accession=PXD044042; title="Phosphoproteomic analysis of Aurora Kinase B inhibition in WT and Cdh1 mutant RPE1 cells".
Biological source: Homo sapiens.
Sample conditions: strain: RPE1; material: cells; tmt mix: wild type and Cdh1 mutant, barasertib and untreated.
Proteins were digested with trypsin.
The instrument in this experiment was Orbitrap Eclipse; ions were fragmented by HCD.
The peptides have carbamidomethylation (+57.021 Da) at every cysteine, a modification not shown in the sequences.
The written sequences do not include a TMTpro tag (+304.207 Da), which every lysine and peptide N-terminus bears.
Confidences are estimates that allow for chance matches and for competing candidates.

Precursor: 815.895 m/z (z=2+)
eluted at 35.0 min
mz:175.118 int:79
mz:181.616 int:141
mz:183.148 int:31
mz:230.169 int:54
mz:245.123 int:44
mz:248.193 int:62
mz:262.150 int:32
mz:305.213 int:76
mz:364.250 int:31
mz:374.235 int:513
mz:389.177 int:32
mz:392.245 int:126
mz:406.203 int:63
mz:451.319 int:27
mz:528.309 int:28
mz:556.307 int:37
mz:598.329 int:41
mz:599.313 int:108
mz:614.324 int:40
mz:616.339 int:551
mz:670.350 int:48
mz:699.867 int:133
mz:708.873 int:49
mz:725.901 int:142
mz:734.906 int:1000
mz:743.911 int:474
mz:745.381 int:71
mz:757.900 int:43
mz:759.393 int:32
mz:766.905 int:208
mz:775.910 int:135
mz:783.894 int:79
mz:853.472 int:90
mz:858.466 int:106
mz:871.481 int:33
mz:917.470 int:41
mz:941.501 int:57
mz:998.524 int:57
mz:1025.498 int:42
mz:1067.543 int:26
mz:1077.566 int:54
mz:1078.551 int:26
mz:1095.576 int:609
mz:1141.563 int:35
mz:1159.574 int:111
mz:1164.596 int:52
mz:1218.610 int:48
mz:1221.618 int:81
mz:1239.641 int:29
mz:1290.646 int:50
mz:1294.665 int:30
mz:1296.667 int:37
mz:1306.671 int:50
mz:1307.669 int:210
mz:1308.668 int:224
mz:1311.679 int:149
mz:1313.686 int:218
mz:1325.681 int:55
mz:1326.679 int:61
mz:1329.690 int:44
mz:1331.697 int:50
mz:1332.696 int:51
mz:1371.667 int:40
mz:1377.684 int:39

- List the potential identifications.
  S[Phospho]PGM[Oxidation]LEPLGSSR, 99%

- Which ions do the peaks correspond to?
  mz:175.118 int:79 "y1"
mz:181.616 int:141 "?"
mz:183.148 int:31 "?"
mz:230.169 int:54 "?"
mz:245.123 int:44 "y2-NH3"
mz:248.193 int:62 "?"
mz:262.150 int:32 "y2"
mz:305.213 int:76 "whole tag"
mz:364.250 int:31 "?"
mz:374.235 int:513 "?"
mz:389.177 int:32 "y4-NH3"
mz:392.245 int:126 "?"
mz:406.203 int:63 "y4"
mz:451.319 int:27 "?"
mz:528.309 int:28 "b3-H3PO4"
mz:556.307 int:37 "?"
mz:598.329 int:41 "y6-H2O"
mz:599.313 int:108 "y6-NH3"
mz:614.324 int:40 "?"
mz:616.339 int:551 "y6"
mz:670.350 int:48 "?"
mz:699.867 int:133 "?"
mz:708.873 int:49 "?"
mz:725.901 int:142 "?"
mz:734.906 int:1000 "?"
mz:743.911 int:474 "?"
mz:745.381 int:71 "y7"
mz:757.900 int:43 "?"
mz:759.393 int:32 "?"
mz:766.905 int:208 "precursor-H3PO4 2+"
mz:775.910 int:135 "?"
mz:783.894 int:79 "precursor-CH4SO 2+"
mz:853.472 int:90 "?"
mz:858.466 int:106 "y8"
mz:871.481 int:33 "?"
mz:917.470 int:41 "b6-H3PO4"
mz:941.501 int:57 "y9-CH4SO"
mz:998.524 int:57 "y10-CH4SO"
mz:1025.498 int:42 "?"
mz:1067.543 int:26 "?"
mz:1077.566 int:54 "?"
mz:1078.551 int:26 "?"
mz:1095.576 int:609 "y11-CH4SO"
mz:1141.563 int:35 "y11-H2O"
mz:1159.574 int:111 "y11"
mz:1164.596 int:52 "?"
mz:1218.610 int:48 "b9-CH4SO"
mz:1221.618 int:81 "?"
mz:1239.641 int:29 "?"
mz:1290.646 int:50 "?"
mz:1294.665 int:30 "?"
mz:1296.667 int:37 "?"
mz:1306.671 int:50 "?"
mz:1307.669 int:210 "?"
mz:1308.668 int:224 "?"
mz:1311.679 int:149 "?"
mz:1313.686 int:218 "?"
mz:1325.681 int:55 "?"
mz:1326.679 int:61 "?"
mz:1329.690 int:44 "?"
mz:1331.697 int:50 "?"
mz:1332.696 int:51 "?"
mz:1371.667 int:40 "?"
mz:1377.684 int:39 "?"

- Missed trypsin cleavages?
  No missed cleavages.

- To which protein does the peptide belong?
  Serine/arginine repetitive matrix protein 2 (SRRM2, Q9UQ35), residues 2132 to 2143.